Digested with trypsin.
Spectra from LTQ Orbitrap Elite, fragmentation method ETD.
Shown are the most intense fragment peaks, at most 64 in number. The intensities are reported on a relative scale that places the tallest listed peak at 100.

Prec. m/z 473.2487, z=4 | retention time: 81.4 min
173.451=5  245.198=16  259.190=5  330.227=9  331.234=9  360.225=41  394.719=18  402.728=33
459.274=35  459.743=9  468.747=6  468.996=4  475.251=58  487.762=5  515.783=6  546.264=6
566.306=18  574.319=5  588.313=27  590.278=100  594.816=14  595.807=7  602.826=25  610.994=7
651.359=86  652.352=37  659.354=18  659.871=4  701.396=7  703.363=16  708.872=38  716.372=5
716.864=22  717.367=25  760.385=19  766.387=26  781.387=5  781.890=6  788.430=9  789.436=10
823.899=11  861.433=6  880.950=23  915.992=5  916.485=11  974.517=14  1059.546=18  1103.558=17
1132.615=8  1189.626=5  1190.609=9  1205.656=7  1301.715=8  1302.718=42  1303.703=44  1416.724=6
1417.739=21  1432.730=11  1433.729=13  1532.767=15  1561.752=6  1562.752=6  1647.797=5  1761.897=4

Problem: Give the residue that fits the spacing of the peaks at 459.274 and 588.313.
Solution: The peaks are 129.039 apart, matching glutamate (E) with residue mass 129.043.

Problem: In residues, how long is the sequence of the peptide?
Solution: Its length is 17 residues.

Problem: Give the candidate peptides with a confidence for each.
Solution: {"KVDDDLGTIESLEEAKK": "almost certain, 99%"}

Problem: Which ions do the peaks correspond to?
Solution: 245.198 is c2; 259.190 is z2; 330.227 is z3; 331.234 is z3+H; 360.225 is c3; 394.719 is z7++; 459.274 is z4; 475.251 is c4; 487.762 is c9++; 515.783 is z9++; 566.306 is z10++; 588.313 is z5; 590.278 is c5; 594.816 is z11++; 651.359 is z12++; 701.396 is z6; 703.363 is c6; 708.872 is z13++; 716.864 is c13++; 717.367 is c13++ isotope; 760.385 is c7; 766.387 is z14++; 781.387 is c14++; 781.890 is c14++ isotope; 788.430 is z7; 789.436 is z7+H; 823.899 is z15++; 861.433 is c8; 880.950 is c16++; 974.517 is c9; 1103.558 is c10; 1132.615 is z10+H; 1301.715 is z12; 1302.718 is z12+H; 1417.739 is z13+H; 1432.730 is c13; 1433.729 is c13 isotope; 1532.767 is z14+H; 1561.752 is c14; 1562.752 is c14 isotope; 1647.797 is z15+H

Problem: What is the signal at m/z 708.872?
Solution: The peak at m/z 708.872 is assigned to z13++, which represents the last 13 residues (DLGTIESLEEAKK), charge 2+.

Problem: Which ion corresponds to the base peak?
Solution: m/z 590.278 is identified as c5, representing the first 5 residues (KVDDD), charge 1+.

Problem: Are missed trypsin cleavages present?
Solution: Yes: after K1 and K16 (2 in all).